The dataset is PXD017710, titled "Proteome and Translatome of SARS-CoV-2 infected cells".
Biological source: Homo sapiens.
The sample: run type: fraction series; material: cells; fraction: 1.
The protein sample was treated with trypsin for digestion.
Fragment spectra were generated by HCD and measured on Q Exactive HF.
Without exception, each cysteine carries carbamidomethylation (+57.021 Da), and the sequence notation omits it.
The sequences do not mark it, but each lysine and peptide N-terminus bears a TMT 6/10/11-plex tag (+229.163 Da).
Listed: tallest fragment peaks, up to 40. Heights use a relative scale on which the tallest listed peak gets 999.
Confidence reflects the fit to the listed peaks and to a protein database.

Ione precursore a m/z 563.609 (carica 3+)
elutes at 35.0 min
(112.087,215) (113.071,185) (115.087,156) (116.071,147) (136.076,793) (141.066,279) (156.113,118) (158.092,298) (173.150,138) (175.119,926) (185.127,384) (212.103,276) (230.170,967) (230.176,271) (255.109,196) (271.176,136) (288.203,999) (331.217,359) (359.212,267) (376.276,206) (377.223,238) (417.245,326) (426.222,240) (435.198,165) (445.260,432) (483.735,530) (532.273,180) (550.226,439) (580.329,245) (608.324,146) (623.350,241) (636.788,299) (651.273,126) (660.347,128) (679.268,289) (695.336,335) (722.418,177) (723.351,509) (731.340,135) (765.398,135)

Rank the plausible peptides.
TNYN(+0.98)DRYDEIR
Certainty: 99%

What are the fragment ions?
112.087 (imm. R-NH3), 136.076 (imm. Y), 158.092 (y1-NH3), 175.119 (y1), 230.170 (tag ion), 271.176 (y2-NH3), 288.203 (y2), 331.217 (b1), 417.245 (y3), 426.222 (y6²⁺), 435.198 (internal DRY), 445.260 (b2), 483.735 (y7²⁺), 532.273 (y4), 550.226 (internal YN(+0.98)DR), 580.329 (a3), 608.324 (b3), 636.788 (b8²⁺), 695.336 (y5), 723.351 (b4)

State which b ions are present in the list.
b1, b2, b3, b4 and b8.

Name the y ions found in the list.
y1, y2, y3, y4, y5, y6 and y7.

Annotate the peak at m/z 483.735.
Identity of m/z 483.735: y7²⁺ - the last 7 residues (DRYDEIR), charge 2+.